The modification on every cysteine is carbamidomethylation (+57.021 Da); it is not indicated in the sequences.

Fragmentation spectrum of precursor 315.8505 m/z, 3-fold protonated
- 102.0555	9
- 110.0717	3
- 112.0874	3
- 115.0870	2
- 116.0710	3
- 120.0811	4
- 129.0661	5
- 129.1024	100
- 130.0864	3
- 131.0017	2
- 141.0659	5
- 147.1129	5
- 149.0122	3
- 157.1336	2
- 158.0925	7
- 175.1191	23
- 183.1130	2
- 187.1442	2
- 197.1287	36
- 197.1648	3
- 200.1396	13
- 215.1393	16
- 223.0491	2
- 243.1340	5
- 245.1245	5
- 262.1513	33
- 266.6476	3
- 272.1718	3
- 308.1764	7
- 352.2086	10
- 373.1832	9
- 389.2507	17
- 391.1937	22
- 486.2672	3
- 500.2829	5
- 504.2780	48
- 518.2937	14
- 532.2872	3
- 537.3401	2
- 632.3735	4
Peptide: ELAKLESR (0.99)
Molecular formula: C40H72N12O14
Precursor mass error: +0.6 ppm
Share of listed intensity explained: 49%
Bonds covered: 6 of 7
Residues the ladder does not order: E1-L2
Interpreted peaks:
102.0555 → a1
112.0874 → imm R-NH3
158.0925 → y1-NH3
175.1191 → y1
200.1396 → int. AK
215.1393 → a2
243.1340 → b2
245.1245 → y2-NH3
262.1513 → y2
308.1764 → y5-NH3++
352.2086 → y6++
373.1832 → y3-H2O
391.1937 → y3
486.2672 → y4-H2O
504.2780 → y4
537.3401 → b5-H2O
632.3735 → y5

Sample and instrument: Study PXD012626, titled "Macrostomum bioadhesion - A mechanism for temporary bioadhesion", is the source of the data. Taxonomy: Macrostomum lignano. Conditions of this sample: strain: DV1. The protease used was trypsin. MS2 spectra: HCD, acquired on Q Exactive.